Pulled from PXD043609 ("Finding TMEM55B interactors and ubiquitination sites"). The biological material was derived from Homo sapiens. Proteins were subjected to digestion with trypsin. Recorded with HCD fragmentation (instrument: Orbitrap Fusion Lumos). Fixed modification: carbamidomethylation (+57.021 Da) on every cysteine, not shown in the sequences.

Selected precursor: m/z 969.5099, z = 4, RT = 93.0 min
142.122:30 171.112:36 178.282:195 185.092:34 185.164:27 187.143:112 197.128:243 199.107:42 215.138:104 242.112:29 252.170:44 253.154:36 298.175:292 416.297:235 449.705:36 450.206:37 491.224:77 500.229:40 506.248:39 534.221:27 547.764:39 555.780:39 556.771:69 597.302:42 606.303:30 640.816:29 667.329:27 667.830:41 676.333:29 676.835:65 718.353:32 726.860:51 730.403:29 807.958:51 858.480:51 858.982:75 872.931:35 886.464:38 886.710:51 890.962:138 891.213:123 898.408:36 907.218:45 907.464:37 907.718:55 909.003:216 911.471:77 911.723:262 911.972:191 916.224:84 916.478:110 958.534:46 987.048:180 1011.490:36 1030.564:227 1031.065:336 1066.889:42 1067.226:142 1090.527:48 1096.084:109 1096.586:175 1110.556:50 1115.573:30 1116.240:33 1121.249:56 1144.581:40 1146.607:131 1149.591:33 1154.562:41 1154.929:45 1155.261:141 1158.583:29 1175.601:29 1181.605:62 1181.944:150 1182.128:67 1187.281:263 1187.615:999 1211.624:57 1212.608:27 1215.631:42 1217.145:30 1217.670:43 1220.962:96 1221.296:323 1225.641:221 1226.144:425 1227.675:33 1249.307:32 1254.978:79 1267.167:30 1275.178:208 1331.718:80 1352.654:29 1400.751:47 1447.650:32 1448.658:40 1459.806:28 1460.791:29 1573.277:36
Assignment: LTTPTYGDLNHLVSATMSGVTTSLRFPGQLNADLRK (very high)
Elemental formula: C169H276N48O54S
Calculated monoisotopic mass: 3874.0047 Da
Matched intensity: 61%
Backbone bonds with an ion: 19 of 35
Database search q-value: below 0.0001
From protein: Tubulin beta-6 chain (TUBB6, Q9BUF5)
Neutral mass: 3874.010 Da
Residues whose order the peaks leave open: L1-T2, G7-H11, S23-A32, L34-K36
Explained peaks: 187.143 = a2, 197.128 = b2-H2O, 215.138 = b2, 298.175 = b3-H2O, 416.297 = y3, 534.221 = int. PTYGD, 807.958 = y14 2+, 858.480 = y15 2+, 858.982 = y15 2+ isotope, 909.003 = y16 2+, 958.534 = y17 2+, 987.048 = y18 2+, 1030.564 = y19 2+, 1031.065 = y19 2+ isotope, 1066.889 = y30 3+, 1067.226 = y30 3+ isotope, 1096.084 = y20 2+, 1096.586 = y20 2+ isotope, 1115.573 = b32 3+, 1121.249 = y31 3+, 1146.607 = y21 2+, 1154.929 = y32 3+, 1155.261 = y32 3+ isotope, 1182.128 = y22 2+, 1187.281 = y33 3+, 1187.615 = y33 3+ isotope, 1220.962 = y34 3+, 1221.296 = y34 3+ isotope, 1225.641 = y23 2+, 1226.144 = y23 2+ isotope, 1275.178 = y24 2+, 1331.718 = y25 2+